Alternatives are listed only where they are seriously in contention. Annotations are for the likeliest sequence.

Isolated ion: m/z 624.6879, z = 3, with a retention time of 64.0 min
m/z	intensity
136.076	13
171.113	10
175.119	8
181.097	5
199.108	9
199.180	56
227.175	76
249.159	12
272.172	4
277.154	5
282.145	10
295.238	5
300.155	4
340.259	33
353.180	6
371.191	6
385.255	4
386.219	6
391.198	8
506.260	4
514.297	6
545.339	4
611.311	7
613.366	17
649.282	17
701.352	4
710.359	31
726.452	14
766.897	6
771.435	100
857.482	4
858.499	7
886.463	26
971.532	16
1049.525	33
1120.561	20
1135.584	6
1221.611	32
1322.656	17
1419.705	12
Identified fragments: imm Y at 136.076; int PT-CO at 171.113; y1 at 175.119; int PT-H2O at 181.097; int PT at 199.108; a2 at 199.180; b2 at 227.175; int PTT-H2O at 282.145; int PTT at 300.155; b3 at 340.259; int PTTA at 371.191; y6(2+) at 386.219; y4 at 545.339; y10(2+) at 611.311; int PTTAYD at 649.282; y12-H2O(2+) at 701.352; y12(2+) at 710.359; y13(2+) at 766.897; y6 at 771.435; y7 at 886.463; y8 at 1049.525; y9 at 1120.561; y10 at 1221.611; y11 at 1322.656; y12 at 1419.705
Putative IDs: {"LLIIPTTAYDPEEIKR": "99%"}
Modifications: none
Formula: C86H142N20O26
Monoisotopic mass: 1871.0404 Da
Precursor error: +0.8 ppm
Backbone bonds with an ion: 11 of 15
From protein: RuvB-like helicase (SMACR_12785, A0A8S8ZS99)
Order not shown by the fragments: P11-E12, E13-K15

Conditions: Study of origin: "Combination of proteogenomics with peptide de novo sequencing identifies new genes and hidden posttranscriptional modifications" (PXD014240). Sample source (organism): Sordaria macrospora. The sample: strain: R19027 (wild type); genotype: wild type; genome: PRJNA391581; material: mycelium; time: 7 days; medium: BMM liquid medium; method: trypsin digestion, pH 8. Proteins were proteolysed with trypsin.